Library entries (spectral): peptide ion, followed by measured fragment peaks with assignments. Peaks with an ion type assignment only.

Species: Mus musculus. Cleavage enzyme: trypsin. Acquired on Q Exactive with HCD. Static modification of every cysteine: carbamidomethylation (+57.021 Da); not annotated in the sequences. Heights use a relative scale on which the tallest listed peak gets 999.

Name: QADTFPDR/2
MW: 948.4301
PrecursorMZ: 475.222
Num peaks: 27
70.066 861 Imm-P
74.060 148 Imm-T
84.045 248 Imm-Q-NH3
88.039 116 Imm-D
101.071 128 a1
112.087 64 Imm-R-NH3
120.080 418 Imm-F
172.107 195 a2
175.118 820 y1
182.092 251 b2-H2O
183.076 196 b2-NH3
189.086 239 DT-CO internal
199.070 94 DT-H2O internal
200.102 65 b2
217.081 157 DT internal
273.118 63 y2-NH3
290.144 58 y2
297.118 150 b3-H2O
298.103 129 b3-NH3
370.171 190 y3-NH3
387.197 999 y3
399.150 179 b4-NH3
466.216 393 p-H2O(2+)
534.266 339 y4
635.312 323 y5
750.339 339 y6
821.373 71 y7
Estimated probability: 0.99

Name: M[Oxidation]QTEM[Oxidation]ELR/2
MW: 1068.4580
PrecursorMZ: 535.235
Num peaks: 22
74.060 348 Imm-T
84.045 446 Imm-E-H2O
86.097 340 Imm-L/I
101.071 305 Imm-Q
158.092 97 y1-NH3
175.118 999 y1
212.102 196 b2-CH4SO
259.074 274 b2-NH3
276.101 487 b2
288.202 765 y2
377.146 125 b3
417.243 252 y3
500.281 297 y4-CH4SO
503.235 188 p-CH4SO(2+)
526.716 88 p-NH3(2+)
564.279 198 y4
629.325 341 y5-CH4SO
693.321 294 y5
730.370 962 y6-CH4SO
794.368 586 y6
858.428 150 y7-CH4SO
905.397 110 y7-NH3
Estimated probability: 0.99

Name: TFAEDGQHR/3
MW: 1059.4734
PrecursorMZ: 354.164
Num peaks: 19
74.060 391 a1
84.045 492 Imm-E-H2O
101.071 193 Imm-Q
102.055 256 Imm-E
110.071 369 Imm-H
112.087 151 Imm-R-NH3
120.081 999 Imm-F
158.092 63 y1-NH3
175.118 424 y1
221.128 850 a2
249.133 81 y4(2+)
306.646 120 y5(2+)
312.177 125 y2
362.161 268 y6-H2O(2+)
406.686 127 y7(2+)
497.256 349 y4
612.284 470 y5
741.326 168 y6
812.360 77 y7
Estimated probability: 0.99

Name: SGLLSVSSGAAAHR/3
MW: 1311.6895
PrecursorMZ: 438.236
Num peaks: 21
110.071 65 Imm-H
112.087 82 Imm-R-NH3
117.066 98 a2
145.060 168 b2
158.092 88 y1-NH3
175.118 588 y1
240.133 104 b3-H2O
258.144 416 b3
291.658 63 y6(2+)
312.176 94 y2
335.174 97 y7(2+)
378.690 155 y8(2+)
383.213 155 y3
454.252 265 y4
471.739 77 y10(2+)
525.287 146 y5
582.308 423 y6
669.341 438 y7
756.371 999 y8
855.436 107 y9
942.473 150 y10
Estimated probability: 0.99

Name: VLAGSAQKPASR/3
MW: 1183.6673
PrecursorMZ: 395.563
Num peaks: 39
84.045 71 Imm-Q-NH3
84.081 168 Imm-K-NH3
86.097 728 Imm-L/I
101.071 148 Imm-Q
112.087 46 Imm-R-NH3
129.066 54 AG internal
145.060 48 GS internal
157.133 71 LA-CO internal
159.076 46 SA internal
175.118 90 y1
185.128 83 LA internal
185.164 797 a2
198.087 164 AGS-H2O internal
200.102 85 AQ internal
213.159 146 b2
216.098 150 AGS internal
257.161 31 QK internal
269.124 157 SAQ-H2O internal
287.135 101 SAQ internal
333.188 59 y3
334.695 34 y6-H2O(2+)
335.187 50 y6-NH3(2+)
379.219 64 y7(2+)
412.228 32 y4-H2O
413.214 50 y4-NH3
422.734 135 y8(2+)
430.240 999 y4
442.240 44 y9-H2O(2+)
442.735 65 y9-NH3(2+)
451.246 255 y9(2+)
477.758 82 y10-H2O(2+)
486.765 445 y10(2+)
543.304 59 y11(2+)
558.335 294 y5
669.368 45 y6-NH3
686.393 230 y6
757.429 96 y7
844.463 32 y8
901.483 79 y9
Estimated probability: 0.99